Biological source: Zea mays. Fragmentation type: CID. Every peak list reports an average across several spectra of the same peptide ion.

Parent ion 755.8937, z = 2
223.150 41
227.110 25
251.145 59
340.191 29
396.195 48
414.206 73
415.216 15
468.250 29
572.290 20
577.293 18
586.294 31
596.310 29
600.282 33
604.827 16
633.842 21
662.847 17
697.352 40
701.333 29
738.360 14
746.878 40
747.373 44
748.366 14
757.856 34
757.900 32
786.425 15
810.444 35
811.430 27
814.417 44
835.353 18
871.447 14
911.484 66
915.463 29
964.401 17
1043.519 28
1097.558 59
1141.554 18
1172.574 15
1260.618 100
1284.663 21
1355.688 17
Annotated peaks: y2 (227.110); y3 (340.191); y4 (468.250); y5 (596.310); y6 (697.352); y7 (810.444); y8 (911.484); y9 (1097.558); y10 (1260.618); b2 (251.145); b3 (414.206); b4 (600.282); b5 (701.333); b6 (814.417); b7 (915.463); b8 (1043.519); b9^2 (586.294); b10 (1284.663); b11 (1355.688); b3-H2O (396.195); b9-H2O^2 (577.293); b10-H2O^2 (633.842); a2 (223.150); a4 (572.290); a6 (786.425); prec-H2O^2 (746.878); prec-NH3^2 (747.373); b3 M+1 (415.216)
Candidates:
1. HLYWTLTQQLAH (confidence 99%)
Modifications: none
Formula: C71H103N19O18